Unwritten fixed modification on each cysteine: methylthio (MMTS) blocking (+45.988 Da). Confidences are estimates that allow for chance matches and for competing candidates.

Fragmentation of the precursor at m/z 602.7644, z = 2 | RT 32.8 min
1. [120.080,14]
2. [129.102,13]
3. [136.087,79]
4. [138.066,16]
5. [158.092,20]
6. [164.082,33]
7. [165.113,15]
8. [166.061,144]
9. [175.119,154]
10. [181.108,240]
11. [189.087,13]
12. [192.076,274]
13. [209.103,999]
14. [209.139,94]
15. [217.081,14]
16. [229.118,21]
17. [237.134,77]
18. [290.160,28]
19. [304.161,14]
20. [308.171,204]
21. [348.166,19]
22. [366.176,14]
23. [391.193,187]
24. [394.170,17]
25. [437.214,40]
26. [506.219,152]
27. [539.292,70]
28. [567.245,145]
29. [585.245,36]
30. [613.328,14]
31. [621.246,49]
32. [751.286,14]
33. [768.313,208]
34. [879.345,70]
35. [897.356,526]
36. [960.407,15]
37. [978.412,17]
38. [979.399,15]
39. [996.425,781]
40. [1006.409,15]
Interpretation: AHVEFDDSER [very high]
Modified residues: none
Chemical formula: C50H73N15O20
Monoisotopic mass: 1203.5156 Da
Precursor mass error: -1.1 ppm
Matched intensity: 85%
Neutral mass: 1203.514 Da
Order taken from the database: none
Peak assignments: y1 (175.119); y2 (304.161); y3 (391.193); y4 (506.219); y5 (621.246); y6 (768.313); y7 (897.356); y8 (996.425); y9++ (567.245); b2 (209.103); b3 (308.171); b4 (437.214); y1-NH3 (158.092); y6-NH3 (751.286); y7-H2O (879.345); y8-H2O (978.412); y8-NH3 (979.399); b3-H2O (290.160); a2 (181.108); internal-SE-CO (189.087); internal-HV-CO (209.139); internal-SE (217.081); internal-VE (229.118); internal-HV (237.134); internal-HVE-H2O (348.166); internal-HVE (366.176); Imm-F (120.080)

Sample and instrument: The sample material stems from Marchantia polymorpha. Proteins were cut into peptides with trypsin. Instrument used: Orbitrap Exploris 480. Fragmentation used: HCD.